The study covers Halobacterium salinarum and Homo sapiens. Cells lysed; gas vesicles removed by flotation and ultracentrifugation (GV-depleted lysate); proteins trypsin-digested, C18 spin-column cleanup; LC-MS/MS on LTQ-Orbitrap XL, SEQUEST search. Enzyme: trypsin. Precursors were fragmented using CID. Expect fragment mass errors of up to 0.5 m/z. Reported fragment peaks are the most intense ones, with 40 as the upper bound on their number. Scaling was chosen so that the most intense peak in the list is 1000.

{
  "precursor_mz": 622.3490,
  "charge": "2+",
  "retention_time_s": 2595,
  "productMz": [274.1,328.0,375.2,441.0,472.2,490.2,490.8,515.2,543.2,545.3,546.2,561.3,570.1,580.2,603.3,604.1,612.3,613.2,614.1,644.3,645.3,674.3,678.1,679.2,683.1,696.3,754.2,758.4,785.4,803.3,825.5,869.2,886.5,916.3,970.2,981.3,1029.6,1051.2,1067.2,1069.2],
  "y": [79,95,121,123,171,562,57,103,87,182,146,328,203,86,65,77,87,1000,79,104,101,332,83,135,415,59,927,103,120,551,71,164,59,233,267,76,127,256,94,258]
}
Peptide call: DVLLELADTVR (99%)
Modifications: none | Chemical formula: C54H94N14O19 | Mass error: +1.2 ppm | Explained intensity: 75% | Bonds covered: 9 of 10 | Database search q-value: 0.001 | Protein match: Chemotaxis protein methyltransferase (cheR, B0R4J5) | Protein positions: 84-94 | Precursor neutral mass: 1242.683 Da
Annotation: 274.1 -> y(2), 375.2 -> y(3), 490.2 -> y(4), 561.3 -> y(5), 674.3 -> y(6), 803.3 -> y(7), 916.3 -> y(8), 1029.6 -> y(9), 515.2 -> y(9)^2+, 328.0 -> b(3), 441.0 -> b(4), 570.1 -> b(5), 683.1 -> b(6), 754.2 -> b(7), 869.2 -> b(8), 970.2 -> b(9), 1069.2 -> b(10), 1051.2 -> b(10)-H2O, 613.2 -> p-H2O^2+